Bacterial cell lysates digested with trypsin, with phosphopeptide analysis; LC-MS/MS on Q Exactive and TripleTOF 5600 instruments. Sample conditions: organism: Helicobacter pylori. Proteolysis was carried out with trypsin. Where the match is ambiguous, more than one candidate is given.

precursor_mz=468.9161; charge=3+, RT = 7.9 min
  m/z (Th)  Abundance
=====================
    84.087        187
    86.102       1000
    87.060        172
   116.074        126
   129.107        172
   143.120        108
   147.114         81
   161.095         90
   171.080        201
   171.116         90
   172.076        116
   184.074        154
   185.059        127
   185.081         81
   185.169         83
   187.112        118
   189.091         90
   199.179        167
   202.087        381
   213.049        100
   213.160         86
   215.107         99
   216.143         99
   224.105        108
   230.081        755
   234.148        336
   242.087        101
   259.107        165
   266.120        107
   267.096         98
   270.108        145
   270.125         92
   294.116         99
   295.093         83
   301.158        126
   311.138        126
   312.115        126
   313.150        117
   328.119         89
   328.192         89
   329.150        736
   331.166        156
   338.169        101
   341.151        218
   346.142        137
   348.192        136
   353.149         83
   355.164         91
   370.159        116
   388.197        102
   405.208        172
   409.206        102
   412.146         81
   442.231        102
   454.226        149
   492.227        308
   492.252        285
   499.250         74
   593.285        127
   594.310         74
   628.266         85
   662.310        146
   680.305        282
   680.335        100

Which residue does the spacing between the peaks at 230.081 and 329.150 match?
Gap of 99.069 observed, consistent with residue mass 99.068 for valine (V).

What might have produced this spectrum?
NDVLIGISTSGNSK, probability 99%

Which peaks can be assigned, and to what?
y1 = 147.114 | a2 = 202.087 | b2-NH3 = 213.049 | y2-H2O = 216.143 | b2 = 230.081 | y2 = 234.148 | SGN internal = 259.107 | a3 = 301.158 | b3-H2O = 311.138 | b3-NH3 = 312.115 | DVL internal = 328.192 | b3 = 329.150 | y3-NH3 = 331.166 | SGNS internal = 346.142 | y3 = 348.192 | y4-NH3 = 388.197 | y4 = 405.208 | b4 = 442.231 | y5 = 492.252 | y6 = 593.285 | b6-H2O = 594.310 | y7-H2O = 662.310 | y7 = 680.335

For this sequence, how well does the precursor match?
theoretical_mz=468.9158; error=+0.6 ppm.

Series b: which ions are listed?
b2, b3 and b4.

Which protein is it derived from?
Phosphoheptose isomerase (gmhA, O25528, Helicobacter pylori), residues 111 to 124.

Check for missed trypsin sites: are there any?
No site was missed.